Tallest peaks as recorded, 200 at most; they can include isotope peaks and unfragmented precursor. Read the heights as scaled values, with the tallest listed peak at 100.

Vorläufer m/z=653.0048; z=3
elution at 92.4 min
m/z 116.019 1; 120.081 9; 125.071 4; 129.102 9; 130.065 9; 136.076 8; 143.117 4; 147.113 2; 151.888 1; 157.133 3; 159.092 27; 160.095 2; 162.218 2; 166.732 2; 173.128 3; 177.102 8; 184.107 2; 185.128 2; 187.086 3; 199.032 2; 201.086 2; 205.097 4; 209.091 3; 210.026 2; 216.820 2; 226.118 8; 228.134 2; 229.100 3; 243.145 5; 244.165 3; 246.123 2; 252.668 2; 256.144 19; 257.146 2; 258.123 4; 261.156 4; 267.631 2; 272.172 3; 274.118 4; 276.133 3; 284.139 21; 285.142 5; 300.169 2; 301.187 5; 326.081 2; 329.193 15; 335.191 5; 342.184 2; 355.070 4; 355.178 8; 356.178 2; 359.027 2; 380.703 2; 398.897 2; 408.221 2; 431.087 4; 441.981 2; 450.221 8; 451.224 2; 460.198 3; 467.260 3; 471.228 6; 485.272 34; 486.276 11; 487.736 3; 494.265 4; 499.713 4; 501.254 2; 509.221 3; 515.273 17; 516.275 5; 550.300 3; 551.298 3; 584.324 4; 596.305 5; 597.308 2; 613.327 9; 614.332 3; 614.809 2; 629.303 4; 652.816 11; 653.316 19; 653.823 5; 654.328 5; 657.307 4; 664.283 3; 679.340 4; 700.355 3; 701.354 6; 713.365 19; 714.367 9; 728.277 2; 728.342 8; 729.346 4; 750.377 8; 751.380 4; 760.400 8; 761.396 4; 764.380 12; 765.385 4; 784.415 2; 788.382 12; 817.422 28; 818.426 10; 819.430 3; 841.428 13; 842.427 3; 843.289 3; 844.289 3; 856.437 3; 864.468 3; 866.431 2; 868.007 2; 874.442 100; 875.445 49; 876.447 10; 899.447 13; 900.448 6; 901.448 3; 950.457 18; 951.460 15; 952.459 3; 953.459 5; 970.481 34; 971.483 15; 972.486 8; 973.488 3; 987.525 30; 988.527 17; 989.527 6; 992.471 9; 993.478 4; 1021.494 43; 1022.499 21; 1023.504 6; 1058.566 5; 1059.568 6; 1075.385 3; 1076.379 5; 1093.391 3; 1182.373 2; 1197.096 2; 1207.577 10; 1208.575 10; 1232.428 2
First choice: NKPMIEWALGGFQPSGPK
Probability correct: 0.99
Not ruled out: n/a
PTMs: none; Elemental formula: C90H137N23O24S; Share of listed intensity explained: 54%; Bonds covered: 13 of 17; Protein: DNA (cytosine-5)-methyltransferase 3A (DNMT3A, Q9Y6K1); Position in protein: 403-420; Species: Homo sapiens; Neutral mass: 1955.993 Da; Termini: one end was not made by the enzyme
Annotated peaks: 874.442 y9, 875.445 y9 M+1, 970.481 b8, 485.272 y5, 987.525 y10, 817.422 y8, 159.092 imm. W, 713.365 b6, 988.527 y10 M+1, 971.483 b8 M+1, 899.447 b7, 486.276 y5 M+1, 818.426 y8 M+1, 876.447 y9 M+2, 613.327 y6, 120.081 imm. F, 129.102 y1-H2O, 714.367 b6 M+1, 972.486 b8 M+2, 177.102 internal GF-CO, 226.118 b2-NH3, 760.400 y7, 728.342 internal PMIEWA, 471.228 internal PMIE, 1059.568 y11 M+1, 989.527 y10 M+2, 900.448 b7 M+1, 596.305 y6-NH3, 1058.566 y11, 243.145 b2, 301.187 y3, 953.459 b8-NH3, 258.123 internal WA, 584.324 b5, 205.097 internal GF, 729.346 internal PMIEWA M+1, 494.265 y10++, 657.307 internal PMIEW, 229.100 internal PM, 276.133 internal FQ, 467.260 y5-H2O, 973.488 b8 M+3, 819.430 y8 M+2, 856.437 y9-H2O, 901.448 b7 M+2, 157.133 internal AL-CO, 244.165 y2, 614.332 y6 M+1, 342.184 internal PMI, 160.095 imm. W M+1, 380.703 y7++, 597.308 y6-NH3 M+1, 228.134 internal LGG, 185.128 internal AL, 147.113 y1

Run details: Organism: Homo sapiens. Sample details: material: recombinant DNMT3A1 (1-427) in complex with H3Kc36me2 nucleosomes; treatment: EDC/sulfo-NHS cross-linking; extract: gel bands above DNMT3A1 1-427, tryptic digest. Enzyme used for proteolysis: trypsin. Instrument = Orbitrap Fusion Lumos.